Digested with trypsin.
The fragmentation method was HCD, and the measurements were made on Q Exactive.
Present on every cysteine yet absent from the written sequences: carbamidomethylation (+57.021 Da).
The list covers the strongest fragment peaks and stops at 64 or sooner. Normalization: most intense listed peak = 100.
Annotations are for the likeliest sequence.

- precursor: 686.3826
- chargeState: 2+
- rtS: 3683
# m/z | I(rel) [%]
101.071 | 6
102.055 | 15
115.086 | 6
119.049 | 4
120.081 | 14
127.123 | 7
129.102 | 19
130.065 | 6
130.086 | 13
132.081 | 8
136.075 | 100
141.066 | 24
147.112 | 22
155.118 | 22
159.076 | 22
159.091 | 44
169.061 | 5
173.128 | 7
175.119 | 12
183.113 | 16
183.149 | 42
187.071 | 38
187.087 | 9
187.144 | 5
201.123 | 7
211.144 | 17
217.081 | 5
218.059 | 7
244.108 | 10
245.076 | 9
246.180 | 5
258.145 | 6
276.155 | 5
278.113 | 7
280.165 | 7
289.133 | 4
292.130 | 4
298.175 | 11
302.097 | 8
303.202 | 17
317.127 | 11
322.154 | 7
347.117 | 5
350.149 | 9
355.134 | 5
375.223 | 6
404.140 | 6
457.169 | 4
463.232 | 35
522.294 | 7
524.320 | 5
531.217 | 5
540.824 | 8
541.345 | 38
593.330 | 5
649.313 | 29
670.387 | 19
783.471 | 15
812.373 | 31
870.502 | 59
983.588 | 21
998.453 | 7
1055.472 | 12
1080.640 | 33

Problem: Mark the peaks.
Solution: 175.119 (y1) | 541.345 (y5) | 670.387 (y6) | 783.471 (y7) | 870.502 (y8) | 983.588 (y9) | 1080.640 (y10) | 540.824 (y10^2) | 292.130 (b3) | 524.320 (y5-NH3) | 101.071 (a2) | 280.165 (internal PLS-H2O) | 298.175 (internal PLS) | 102.055 (E immonium) | 136.075 (Y immonium)

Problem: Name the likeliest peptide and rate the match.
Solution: GAYPLSIEPIGVR, 99%
Probably mixed in: ADEGWYWCGVK (2+), giving 147.112 (y1) | 187.071 (b2) | 246.180 (y2) | 303.202 (y3) | 463.232 (y4) | 649.313 (y5) | 812.373 (y6) | 998.453 (y7) | 1055.472 (y8)